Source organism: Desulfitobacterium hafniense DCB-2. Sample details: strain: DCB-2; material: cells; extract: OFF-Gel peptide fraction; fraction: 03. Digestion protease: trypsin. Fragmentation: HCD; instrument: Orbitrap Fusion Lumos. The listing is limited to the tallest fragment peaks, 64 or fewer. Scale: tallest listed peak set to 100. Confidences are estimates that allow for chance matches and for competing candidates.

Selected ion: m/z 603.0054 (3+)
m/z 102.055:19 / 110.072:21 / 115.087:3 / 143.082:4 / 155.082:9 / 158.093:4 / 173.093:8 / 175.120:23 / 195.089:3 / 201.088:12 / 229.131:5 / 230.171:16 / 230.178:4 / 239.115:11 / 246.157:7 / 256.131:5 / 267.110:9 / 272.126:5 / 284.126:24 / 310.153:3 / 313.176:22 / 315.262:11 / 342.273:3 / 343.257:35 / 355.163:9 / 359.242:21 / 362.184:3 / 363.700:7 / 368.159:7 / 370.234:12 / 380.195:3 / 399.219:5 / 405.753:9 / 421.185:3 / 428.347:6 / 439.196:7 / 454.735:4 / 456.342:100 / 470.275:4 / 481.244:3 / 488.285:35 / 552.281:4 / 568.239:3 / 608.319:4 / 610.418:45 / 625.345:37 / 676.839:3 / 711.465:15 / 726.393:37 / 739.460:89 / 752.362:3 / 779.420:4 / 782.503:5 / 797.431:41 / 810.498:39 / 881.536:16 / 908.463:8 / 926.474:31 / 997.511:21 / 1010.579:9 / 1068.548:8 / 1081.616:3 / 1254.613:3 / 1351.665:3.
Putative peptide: (tmt)-ILPGEAAEATHELAR, probability 0.99
Precursor error: +5.8 ppm
Backbone bonds with an ion: 14 of 14
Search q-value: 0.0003
Organism: Desulfitobacterium hafniense
Precursor neutral mass: 1805.994 Da
Residues whose order the peaks leave open: none
Fragment ions:
175.120: y1+ +R
246.157: y2+ +A
359.242: y3+ +L
488.285: y4+ +E
625.345: y5+ +H
313.176: y5++
726.393: y6+ +T
363.700: y6++
797.431: y7+ +A
399.219: y7++
926.474: y8+ +E
997.511: y9+ +A
1068.548: y10+ +A
1254.613: y12+ +GE
1351.665: y13+ +P
343.257: b1+ +(tmt)-I
456.342: b2+ +L
610.418: b4+ +PG
739.460: b5+ +E
810.498: b6+ +A
881.536: b7+ +A
1010.579: b8+ +E
1081.616: b9+ +A
158.093: y1-NH3+
229.131: y2-NH3+
470.275: y4-H2O+
608.319: y5-NH3+
779.420: y7-H2O+
908.463: y8-H2O+
454.735: y8-H2O++
315.262: a1+
428.347: a2+
711.465: a5+
782.503: a6+
115.087: int AA-CO
143.082: int AA
155.082: int PG
173.093: int AT
201.088: int EA
239.115: int TH
267.110: int HE
272.126: int EAA
284.126: int PGE
310.153: int ATH
355.163: int PGEA
362.184: int HEL-H2O
368.159: int THE
380.195: int HEL
439.196: int EATH
481.244: int THEL
102.055: immonium E
110.072: immonium H
230.171: whole tag